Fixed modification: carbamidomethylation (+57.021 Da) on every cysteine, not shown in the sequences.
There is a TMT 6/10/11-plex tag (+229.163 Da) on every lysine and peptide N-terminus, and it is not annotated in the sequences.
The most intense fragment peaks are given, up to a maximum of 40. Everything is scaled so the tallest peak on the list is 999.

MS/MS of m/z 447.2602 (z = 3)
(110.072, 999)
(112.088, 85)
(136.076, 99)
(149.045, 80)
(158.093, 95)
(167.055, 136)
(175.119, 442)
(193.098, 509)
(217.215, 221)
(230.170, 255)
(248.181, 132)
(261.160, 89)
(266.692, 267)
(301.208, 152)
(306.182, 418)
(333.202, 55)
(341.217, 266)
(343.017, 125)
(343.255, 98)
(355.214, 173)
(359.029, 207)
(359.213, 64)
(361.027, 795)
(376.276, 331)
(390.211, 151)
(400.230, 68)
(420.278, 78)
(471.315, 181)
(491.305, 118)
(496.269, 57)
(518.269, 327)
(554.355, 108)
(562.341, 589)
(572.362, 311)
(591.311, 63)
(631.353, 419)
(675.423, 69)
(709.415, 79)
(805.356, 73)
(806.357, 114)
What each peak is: 175.119 (y1) | 390.211 (y3) | 518.269 (y4) | 631.353 (y5) | 343.255 (b1) | 471.315 (b2) | 572.362 (b3) | 709.415 (b4) | 355.214 (b4^2) | 158.093 (y1-NH3) | 554.355 (b3-H2O) | 110.072 (imm(H)) | 112.088 (imm(R-NH3)) | 230.170 (whole tag)
Possible identities:
  LQTHLQSQR 99%
Modified residues: only the fixed ones; Chemical formula: C54[13C]4H99N18[15N]O17; Calculated mass: 1338.7571 Da; Mass error: +1.3 ppm; Backbone bonds with an ion: 7 of 8; Source protein: RCG56048 (Brpf1, A6IBQ0); Protein's organism: Rattus norvegicus; Order not fixed by the main ion series: S7-Q8

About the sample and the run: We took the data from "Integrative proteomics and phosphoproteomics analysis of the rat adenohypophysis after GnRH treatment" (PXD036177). Sample from Rattus norvegicus. Sample conditions: material: adenohypophysis; multiplexed conditions: negative control and GnRH (gonadorelin) treated. The proteins were cleaved with trypsin. The instrument in this experiment was Q Exactive HF; ions were fragmented by HCD.